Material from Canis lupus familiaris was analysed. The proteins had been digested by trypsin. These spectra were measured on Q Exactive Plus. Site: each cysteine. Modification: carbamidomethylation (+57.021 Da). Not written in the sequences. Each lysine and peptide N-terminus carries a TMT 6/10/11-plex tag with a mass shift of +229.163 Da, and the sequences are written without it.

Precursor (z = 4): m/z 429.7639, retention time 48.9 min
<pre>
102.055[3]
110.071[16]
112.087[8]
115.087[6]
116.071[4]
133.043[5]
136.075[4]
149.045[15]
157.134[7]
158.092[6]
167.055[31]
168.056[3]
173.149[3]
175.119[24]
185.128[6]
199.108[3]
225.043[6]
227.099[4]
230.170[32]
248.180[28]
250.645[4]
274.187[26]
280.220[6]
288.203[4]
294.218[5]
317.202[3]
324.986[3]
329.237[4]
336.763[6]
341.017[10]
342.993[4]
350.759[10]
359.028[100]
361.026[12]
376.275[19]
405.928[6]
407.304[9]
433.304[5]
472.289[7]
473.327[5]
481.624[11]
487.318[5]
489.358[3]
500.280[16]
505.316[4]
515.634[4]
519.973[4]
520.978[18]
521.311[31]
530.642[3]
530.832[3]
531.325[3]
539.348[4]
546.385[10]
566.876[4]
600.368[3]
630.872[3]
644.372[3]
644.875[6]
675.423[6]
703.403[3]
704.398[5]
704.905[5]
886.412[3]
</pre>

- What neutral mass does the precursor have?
  1715.026 Da [(m/z − 1.00728) × 4].

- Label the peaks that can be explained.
  y1 +R (175.119), y2 +V (274.187), y4 +PE (500.280), y4++ (250.645), b1++ +K (294.218), b2++ +I (350.759), b3++ +I (407.304), b4++ +C (487.318), b5++ +S (530.832), b8+++ +RPE (481.624), y1-NH3 (158.092), y7-NH3 (886.412), b6-NH3++ (600.368), immonium E (102.055), immonium R-NH3 (112.087), immonium C(cam) (133.043), intact tag (230.170)

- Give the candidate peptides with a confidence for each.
  KIICSRPEVR
Estimated confidence: 99%

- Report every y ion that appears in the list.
  y1, y2 and y4.